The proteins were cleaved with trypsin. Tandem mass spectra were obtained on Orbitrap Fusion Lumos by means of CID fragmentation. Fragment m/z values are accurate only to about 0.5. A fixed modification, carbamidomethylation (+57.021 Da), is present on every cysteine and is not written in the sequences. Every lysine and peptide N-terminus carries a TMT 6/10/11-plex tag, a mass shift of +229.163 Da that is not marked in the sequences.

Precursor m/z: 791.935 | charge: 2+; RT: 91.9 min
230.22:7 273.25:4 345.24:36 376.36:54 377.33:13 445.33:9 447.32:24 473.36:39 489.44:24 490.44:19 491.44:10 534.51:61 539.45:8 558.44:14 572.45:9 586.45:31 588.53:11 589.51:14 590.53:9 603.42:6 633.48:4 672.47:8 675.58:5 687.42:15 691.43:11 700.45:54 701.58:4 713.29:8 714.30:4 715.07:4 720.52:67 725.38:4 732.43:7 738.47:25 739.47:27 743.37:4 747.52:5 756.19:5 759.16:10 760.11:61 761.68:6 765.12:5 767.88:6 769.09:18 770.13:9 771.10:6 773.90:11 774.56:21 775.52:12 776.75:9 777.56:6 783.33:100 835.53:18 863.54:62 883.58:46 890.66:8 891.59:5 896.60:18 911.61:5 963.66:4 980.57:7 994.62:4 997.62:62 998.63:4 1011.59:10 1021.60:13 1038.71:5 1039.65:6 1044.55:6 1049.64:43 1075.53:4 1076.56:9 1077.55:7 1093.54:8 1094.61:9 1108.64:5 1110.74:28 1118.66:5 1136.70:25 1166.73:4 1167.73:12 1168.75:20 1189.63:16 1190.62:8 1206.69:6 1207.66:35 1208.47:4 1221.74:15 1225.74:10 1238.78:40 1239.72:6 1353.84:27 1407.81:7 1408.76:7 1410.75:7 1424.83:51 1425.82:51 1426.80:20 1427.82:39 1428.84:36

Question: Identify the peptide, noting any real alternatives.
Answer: {"DQLNYWSAK": "confident"}

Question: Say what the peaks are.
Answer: 376.36 (y_1 +K), 447.32 (y_2 +A), 534.51 (y_3 +S), 720.52 (y_4 +W), 883.58 (y_5 +Y), 997.62 (y_6 +N), 1110.74 (y_7 +L), 1238.78 (y_8 +Q), 345.24 (b_1 +D), 473.36 (b_2 +Q), 586.45 (b_3 +L), 700.45 (b_4 +N), 863.54 (b_5 +Y), 1049.64 (b_6 +W), 1136.70 (b_7 +S), 1207.66 (b_8 +A), 980.57 (y_6-NH3), 1221.74 (y_8-NH3), 1118.66 (b_7-H2O), 1189.63 (b_8-H2O), 445.33 (a_2), 558.44 (a_3), 672.47 (a_4), 835.53 (a_5), 1021.60 (a_6), 1108.64 (a_7), 783.33 (prec-H2O++), 377.33 (y_1 isotope), 701.58 (b_4 isotope), 998.63 (y_6 isotope), 1208.47 (b_8 isotope), 1239.72 (y_8 isotope)